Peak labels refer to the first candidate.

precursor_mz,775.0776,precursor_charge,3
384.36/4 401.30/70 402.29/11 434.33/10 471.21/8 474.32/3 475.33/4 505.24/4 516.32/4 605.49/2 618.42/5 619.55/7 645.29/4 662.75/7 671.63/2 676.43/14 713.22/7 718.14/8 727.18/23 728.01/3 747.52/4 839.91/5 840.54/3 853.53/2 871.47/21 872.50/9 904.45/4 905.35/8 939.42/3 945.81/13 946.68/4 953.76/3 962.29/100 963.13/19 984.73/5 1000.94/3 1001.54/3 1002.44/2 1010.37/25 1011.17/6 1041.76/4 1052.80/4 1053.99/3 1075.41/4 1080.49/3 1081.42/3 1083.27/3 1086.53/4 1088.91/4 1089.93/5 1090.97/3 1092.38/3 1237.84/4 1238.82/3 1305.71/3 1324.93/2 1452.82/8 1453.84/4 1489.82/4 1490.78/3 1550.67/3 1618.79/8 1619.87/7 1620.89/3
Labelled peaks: {"y3": 401.30, "y4": 516.32, "y5": 645.29, "y7": 871.47, "y9": 1086.53, "y17^2+": 945.81, "b1": 434.33, "b2": 505.24, "b3": 618.42, "b6": 984.73, "b7": 1041.76, "b9": 1237.84, "b9^2+": 619.55, "b10": 1324.93, "b15^2+": 962.29, "b16^2+": 1010.37, "y3-NH3": 384.36, "b11^2+ or y13^2+": 727.18, "y13 or b11": 1452.82, "y3 isotope": 402.29, "y7 isotope": 872.50, "b9 isotope": 1238.82}
Sequence: (itraq8)-EALRPIGPVSQPEEDPER (prob. 99%)
Calculated monoisotopic mass: 2322.2122 Da | Cleavages seen: 12 of 17 | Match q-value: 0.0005 | Protein: Zinc finger protein 512B (Zfp512b, A0A8I6AJD9) | Order taken from the database: R4-I6, P8-V9, P12-E13, E17-R18

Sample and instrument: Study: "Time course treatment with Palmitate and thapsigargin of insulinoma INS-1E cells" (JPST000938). The sample was prepared from Rattus rattus. The sample: material: INS-1E insulinoma cells; strain: INS-1E. Digestion protease: trypsin. The fragmentation method was CID, and the measurements were made on LTQ Orbitrap Velos. Fragment m/z values are accurate only to about 0.5.